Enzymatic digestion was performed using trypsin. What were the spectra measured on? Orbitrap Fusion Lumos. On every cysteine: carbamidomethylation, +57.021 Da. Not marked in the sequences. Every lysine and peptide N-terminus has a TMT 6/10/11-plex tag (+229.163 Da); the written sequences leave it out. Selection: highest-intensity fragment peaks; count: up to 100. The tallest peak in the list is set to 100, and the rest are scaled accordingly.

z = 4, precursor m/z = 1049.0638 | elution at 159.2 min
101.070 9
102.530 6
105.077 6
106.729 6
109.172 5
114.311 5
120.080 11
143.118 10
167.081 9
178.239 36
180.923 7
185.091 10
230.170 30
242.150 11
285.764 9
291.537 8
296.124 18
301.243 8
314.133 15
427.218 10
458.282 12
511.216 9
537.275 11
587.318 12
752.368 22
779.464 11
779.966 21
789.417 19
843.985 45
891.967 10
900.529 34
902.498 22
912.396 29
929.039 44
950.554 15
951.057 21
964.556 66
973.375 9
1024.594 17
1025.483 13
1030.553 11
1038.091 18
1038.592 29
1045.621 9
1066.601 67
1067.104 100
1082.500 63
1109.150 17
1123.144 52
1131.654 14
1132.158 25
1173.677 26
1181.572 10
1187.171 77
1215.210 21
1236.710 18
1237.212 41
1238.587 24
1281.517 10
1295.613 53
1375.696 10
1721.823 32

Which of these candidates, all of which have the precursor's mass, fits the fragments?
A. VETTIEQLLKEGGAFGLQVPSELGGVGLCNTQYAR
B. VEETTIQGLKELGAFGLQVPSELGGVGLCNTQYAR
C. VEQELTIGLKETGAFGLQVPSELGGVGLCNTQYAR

B = VEETTIQGLKELGAFGLQVPSELGGVGLCNTQYAR. Matched b and y ions: 20 for A, 24 for B and 18 for C.

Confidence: secure, 99%
Annotated peaks: Q immonium 101.070 | F immonium 120.080 | int. PS-H2O 167.081 | int. PS 185.091 | intact tag 230.170 | int. IQ 242.150 | int. PSE-H2O 296.124 | a1 301.243 | int. PSE 314.133 | int. PSEL 427.218 | b2 458.282 | y4 537.275 | b3 587.318 | y6 752.368 | b10(2+) 779.464 | b10(2+) iso1 779.966 | b5 789.417 | b11(2+) 843.985 | b12(2+) 900.529 | b6 902.498 | y7 912.396 | b13(2+) 929.039 | b14(2+) 964.556 | y8 1025.483 | b7 1030.553 | b15(2+) 1038.091 | b15(2+) iso1 1038.592 | b16(2+) 1066.601 | b16(2+) iso1 1067.104 | y9 1082.500 | b17(2+) 1123.144 | y10 1181.572 | b18(2+) 1187.171 | b19(2+) 1236.710 | b19(2+) iso1 1237.212 | y11 1238.587 | y12 1295.613 | y16 1721.823